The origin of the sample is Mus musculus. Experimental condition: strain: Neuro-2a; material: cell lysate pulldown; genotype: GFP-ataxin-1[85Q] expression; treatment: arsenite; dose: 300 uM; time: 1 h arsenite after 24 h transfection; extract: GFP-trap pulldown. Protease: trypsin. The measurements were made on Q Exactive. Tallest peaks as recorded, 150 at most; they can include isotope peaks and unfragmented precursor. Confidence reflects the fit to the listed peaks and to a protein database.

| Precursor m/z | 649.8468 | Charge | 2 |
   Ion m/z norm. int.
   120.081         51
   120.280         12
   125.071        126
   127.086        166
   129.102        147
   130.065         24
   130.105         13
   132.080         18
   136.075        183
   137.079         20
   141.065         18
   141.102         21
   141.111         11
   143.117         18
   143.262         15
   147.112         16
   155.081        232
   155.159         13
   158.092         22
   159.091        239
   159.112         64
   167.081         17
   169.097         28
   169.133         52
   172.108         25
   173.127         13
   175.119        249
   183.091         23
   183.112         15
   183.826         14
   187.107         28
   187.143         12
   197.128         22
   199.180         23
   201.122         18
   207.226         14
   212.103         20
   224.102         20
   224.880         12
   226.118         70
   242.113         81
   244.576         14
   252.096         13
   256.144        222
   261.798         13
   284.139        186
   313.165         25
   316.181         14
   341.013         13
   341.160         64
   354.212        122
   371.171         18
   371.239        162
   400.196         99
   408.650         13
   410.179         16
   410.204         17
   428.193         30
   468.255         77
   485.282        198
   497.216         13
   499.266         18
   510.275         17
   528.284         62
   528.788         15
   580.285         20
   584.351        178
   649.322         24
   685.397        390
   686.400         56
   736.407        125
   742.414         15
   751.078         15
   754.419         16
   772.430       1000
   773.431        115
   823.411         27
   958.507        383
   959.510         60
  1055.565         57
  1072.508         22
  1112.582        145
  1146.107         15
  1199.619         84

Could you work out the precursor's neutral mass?
1297.679 Da [(m/z − 1.00728) × 2].

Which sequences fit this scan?
VSGPWSTVNPVR
Match probability: 99%

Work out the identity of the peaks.
175.119 (y1) | 371.239 (y3) | 485.282 (y4) | 584.351 (y5) | 685.397 (y6) | 772.430 (y7) | 958.507 (y8) | 1055.565 (y9) | 528.284 (y9²⁺) | 1112.582 (y10) | 1199.619 (y11) | 187.107 (b2) | 158.092 (y1-NH3) | 354.212 (y3-NH3) | 468.255 (y4-NH3) | 754.419 (y7-H2O) | 169.097 (b2-H2O) | 226.118 (b3-H2O) | 159.112 (a2) | 127.086 (internal-GP-CO) | 155.081 (internal-GP) | 169.133 (internal-PV-CO) | 173.127 (internal-TV-CO) | 183.112 (internal-TV-H2O) | 197.128 (internal-PV) | 201.122 (internal-TV) | 212.103 (internal-NP) | 224.102 (internal-SGP-H2O) | 242.113 (internal-SGP) | 256.144 (internal-PW-CO) | 284.139 (internal-PW) | 341.160 (internal-GPW) | 371.171 (internal-PWS) | 428.193 (internal-SGPW) | 159.091 (W immonium) | 528.788 (y9²⁺+i) | 686.400 (y6+i) | 773.431 (y7+i) | 959.510 (y8+i)

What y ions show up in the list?
y1, y3, y4, y5, y6, y7, y8, y9, y10 and y11.

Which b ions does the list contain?
b2.

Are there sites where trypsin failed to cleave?
There are none.

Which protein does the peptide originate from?
Reproductive homeobox 2A (Rhox2a, Q9D4Y3), residues 112 to 123; number of other genes with the same peptide: 4.